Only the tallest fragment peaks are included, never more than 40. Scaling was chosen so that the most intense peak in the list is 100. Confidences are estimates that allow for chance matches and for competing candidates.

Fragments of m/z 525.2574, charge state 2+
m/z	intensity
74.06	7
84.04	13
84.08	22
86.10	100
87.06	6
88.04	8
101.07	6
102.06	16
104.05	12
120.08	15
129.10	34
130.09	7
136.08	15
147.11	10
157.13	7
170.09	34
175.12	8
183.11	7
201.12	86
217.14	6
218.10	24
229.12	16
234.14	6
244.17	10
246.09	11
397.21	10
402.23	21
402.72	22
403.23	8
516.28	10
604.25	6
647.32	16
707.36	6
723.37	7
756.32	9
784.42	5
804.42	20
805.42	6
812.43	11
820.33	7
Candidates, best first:
- NMPGFSTAPK - 0.90
Modified residues: none | Elemental formula: C46H72N12O14S | Calculated mass: 1048.5012 Da | Precursor mass error: -0.9 ppm | Share of listed intensity explained: 32% | Backbone bonds with an ion: 4 of 9 | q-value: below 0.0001 | From protein: Isovaleryl-CoA dehydrogenase, mitochondrial (TRIADDRAFT_27663, B3S1J5) | Position in protein: 229-238 | Observed mass: 1048.500 Da | Order not fixed by the main ion series: N1-M2, G4-A8
Annotation:
| m/z | ion |
|---|---|
| 147.11 | y1 |
| 244.17 | y2 |
| 707.36 | y7 |
| 804.42 | y8 |
| 402.72 | y8^2 |
| 246.09 | b2 |
| 129.10 | y1-H2O |
| 130.09 | y1-NH3 |
| 87.06 | a1 |
| 218.10 | a2 |
| 74.06 | T immonium |
| 84.08 | K-NH3 immonium |
| 104.05 | M immonium |
| 120.08 | F immonium |
Further peaks fit a co-eluting peptide: RPISAESAIMNPASK/3 at m/z 524.61, with y2 234.14, y4 402.23, y5 516.28, y6 647.32, b8 812.43

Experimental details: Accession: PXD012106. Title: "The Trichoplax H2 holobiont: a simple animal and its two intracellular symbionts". The sample comes from Trichoplax sp. H2. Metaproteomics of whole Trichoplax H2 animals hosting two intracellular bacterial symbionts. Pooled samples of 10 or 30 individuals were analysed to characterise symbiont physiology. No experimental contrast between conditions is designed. Experimental condition: material: whole animals. The proteins underwent trypsin digestion. The fragmentation method was HCD, and the measurements were made on Q Exactive.